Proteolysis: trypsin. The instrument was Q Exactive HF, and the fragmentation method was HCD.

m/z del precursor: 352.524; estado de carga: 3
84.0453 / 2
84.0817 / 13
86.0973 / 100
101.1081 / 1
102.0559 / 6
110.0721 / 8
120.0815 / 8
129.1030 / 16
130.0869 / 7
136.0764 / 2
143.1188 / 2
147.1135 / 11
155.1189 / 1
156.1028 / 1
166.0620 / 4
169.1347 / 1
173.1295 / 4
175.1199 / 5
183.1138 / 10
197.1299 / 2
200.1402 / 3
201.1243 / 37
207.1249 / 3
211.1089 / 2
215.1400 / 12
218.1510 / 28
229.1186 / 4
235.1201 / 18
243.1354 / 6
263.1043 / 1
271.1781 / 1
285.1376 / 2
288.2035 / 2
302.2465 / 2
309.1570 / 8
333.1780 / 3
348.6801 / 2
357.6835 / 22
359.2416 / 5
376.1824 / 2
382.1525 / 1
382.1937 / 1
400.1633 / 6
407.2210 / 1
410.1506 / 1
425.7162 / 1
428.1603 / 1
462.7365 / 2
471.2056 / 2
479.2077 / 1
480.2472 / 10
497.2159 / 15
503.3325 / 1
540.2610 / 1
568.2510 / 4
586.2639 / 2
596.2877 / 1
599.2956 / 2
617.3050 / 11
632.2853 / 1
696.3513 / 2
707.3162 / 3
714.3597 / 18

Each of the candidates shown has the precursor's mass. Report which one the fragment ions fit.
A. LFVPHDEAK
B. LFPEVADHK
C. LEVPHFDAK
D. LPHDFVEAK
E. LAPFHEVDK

C, i.e. LEVPHFDAK. For the b and y ions, the match counts are 2 for A, 1 for B, 10 for C, 2 for D and 1 for E.

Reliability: high
Matched peaks: 147.1135 y1 | 218.1510 y2 | 333.1780 y3 | 480.2472 y4 | 617.3050 y5 | 309.1570 y5++ | 714.3597 y6 | 357.6835 y6++ | 407.2210 y7++ | 243.1354 b2 | 129.1030 y1-H2O | 130.0869 y1-NH3 | 200.1402 y2-H2O | 201.1243 y2-NH3 | 599.2956 y5-H2O | 696.3513 y6-H2O | 348.6801 y6-H2O++ | 462.7365 y8-H2O++ | 215.1400 a2 | 169.1347 internal-VP-CO | 197.1299 internal-VP | 207.1249 internal-PH-CO | 211.1089 internal-EV-H2O | 229.1186 internal-EV | 235.1201 internal-PH | 263.1043 internal-FD | 285.1376 internal-HF | 400.1633 internal-HFD | 497.2159 internal-PHFD | 568.2510 internal-PHFDA | 84.0453 E-H2O immonium | 84.0817 K-NH3 immonium | 86.0973 L/I immonium | 101.1081 K immonium | 102.0559 E immonium | 110.0721 H immonium | 120.0815 F immonium